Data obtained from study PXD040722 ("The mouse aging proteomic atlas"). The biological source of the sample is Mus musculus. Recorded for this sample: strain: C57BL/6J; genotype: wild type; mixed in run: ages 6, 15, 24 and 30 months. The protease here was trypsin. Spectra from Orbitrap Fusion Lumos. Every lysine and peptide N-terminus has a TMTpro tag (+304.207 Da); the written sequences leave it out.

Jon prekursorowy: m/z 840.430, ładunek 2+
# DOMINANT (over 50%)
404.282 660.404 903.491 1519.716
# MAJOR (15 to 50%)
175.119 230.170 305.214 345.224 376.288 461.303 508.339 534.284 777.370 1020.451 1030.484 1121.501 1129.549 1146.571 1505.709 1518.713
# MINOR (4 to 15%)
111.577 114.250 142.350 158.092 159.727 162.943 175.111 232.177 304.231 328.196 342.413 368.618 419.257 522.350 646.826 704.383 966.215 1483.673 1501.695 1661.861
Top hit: NDQDQDTITGLR
Confidence in the match: secure
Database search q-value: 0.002; Neutral mass: 1678.845 Da; Stretches of unproven order: Q3-D4, Q5-D6, I8-T9, G10-L11
Explained peaks:
mz,ion
175.119,y1
345.224,y3
660.404,y6
903.491,y8
1146.571,y10
419.257,b1
534.284,b2
777.370,b4
1020.451,b6
1121.501,b7
158.092,y1-NH3
328.196,y3-NH3
1129.549,y10-NH3
305.214,cleaved tag